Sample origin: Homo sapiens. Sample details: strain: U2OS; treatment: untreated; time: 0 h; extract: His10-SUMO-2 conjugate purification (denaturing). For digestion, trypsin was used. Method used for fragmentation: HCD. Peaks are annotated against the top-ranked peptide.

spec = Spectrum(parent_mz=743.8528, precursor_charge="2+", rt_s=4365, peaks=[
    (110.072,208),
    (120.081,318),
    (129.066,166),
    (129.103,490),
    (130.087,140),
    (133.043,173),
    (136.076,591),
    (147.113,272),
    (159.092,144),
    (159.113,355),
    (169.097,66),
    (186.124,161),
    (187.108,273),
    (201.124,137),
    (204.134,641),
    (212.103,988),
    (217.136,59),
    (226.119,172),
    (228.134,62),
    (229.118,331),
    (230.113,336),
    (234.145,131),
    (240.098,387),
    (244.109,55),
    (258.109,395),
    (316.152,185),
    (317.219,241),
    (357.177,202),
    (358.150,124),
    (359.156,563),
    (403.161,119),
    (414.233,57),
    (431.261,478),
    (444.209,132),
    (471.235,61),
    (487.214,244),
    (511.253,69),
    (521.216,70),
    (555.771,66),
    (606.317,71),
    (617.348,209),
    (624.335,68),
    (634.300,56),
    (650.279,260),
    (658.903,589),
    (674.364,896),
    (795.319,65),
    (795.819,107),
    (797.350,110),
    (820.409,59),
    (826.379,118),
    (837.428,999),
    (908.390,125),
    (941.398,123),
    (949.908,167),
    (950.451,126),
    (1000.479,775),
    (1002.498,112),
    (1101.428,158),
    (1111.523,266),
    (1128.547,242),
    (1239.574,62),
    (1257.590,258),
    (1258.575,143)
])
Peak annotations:
m/z 147.113: y1
m/z 204.134: y2
m/z 317.219: y3
m/z 431.261: y4
m/z 617.348: y5
m/z 674.364: y6
m/z 837.428: y7
m/z 1000.479: y8
m/z 1128.547: y9
m/z 1257.590: y10
m/z 230.113: b2
m/z 359.156: b3
m/z 487.214: b4
m/z 650.279: b5
m/z 129.103: y1-H2O
m/z 130.087: y1-NH3
m/z 186.124: y2-H2O
m/z 187.108: y2-NH3
m/z 414.233: y4-NH3
m/z 1111.523: y9-NH3
m/z 1239.574: y10-H2O
m/z 212.103: b2-H2O
m/z 201.124: int VE-CO
m/z 228.134: int NI
m/z 229.118: int VE
m/z 240.098: int EQ-H2O
m/z 244.109: int GW
m/z 258.109: int EQ
m/z 357.177: int VEQ
m/z 358.150: int GWN
m/z 471.235: int GWNI
m/z 521.216: int YGWN
m/z 136.076: imm(Y)
m/z 159.092: imm(W)
ID: (carb)-SVEQYYGWNIGK
ID confidence: 0.99
PTMs: carbamylation on the N-terminus
Theoretical neutral mass: 1485.6888 Da
Mass error: +1.5 ppm
Matched intensity: 72%
Source protein: YEATS domain-containing protein 2 (YEATS2, Q9ULM3)
Position in protein: 1178-1189
Taxon: Homo sapiens
Observed mass: 1485.691 Da
Residues the ladder does not order: S1-V2